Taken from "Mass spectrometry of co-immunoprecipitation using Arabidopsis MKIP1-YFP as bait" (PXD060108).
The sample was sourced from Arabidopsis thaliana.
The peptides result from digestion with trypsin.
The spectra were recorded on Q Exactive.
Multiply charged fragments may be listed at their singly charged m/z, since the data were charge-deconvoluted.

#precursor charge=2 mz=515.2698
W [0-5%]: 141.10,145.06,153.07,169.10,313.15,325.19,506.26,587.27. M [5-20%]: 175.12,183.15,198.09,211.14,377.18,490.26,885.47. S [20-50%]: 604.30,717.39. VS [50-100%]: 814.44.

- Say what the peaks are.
  y1 +R (175.12); y3 +SD (377.18); y4 +L (490.26); y5 +N (604.30); y6 +I (717.39); y7 +P (814.44); y8 +A (885.47); b2 +GS (145.06); b4 +AP (313.15); y5-NH3 (587.27); b3-H2O (198.09); parent-H2O^2 (506.26); int AP-CO (141.10); int AP (169.10); int PI-CO (183.15); int PI (211.14); int PIN (325.19)

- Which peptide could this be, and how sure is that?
  GSAPINLSDR, probability 99%

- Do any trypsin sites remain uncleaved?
  Count: 0.

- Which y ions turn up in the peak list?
  y1, y3, y4, y5, y6, y7 and y8.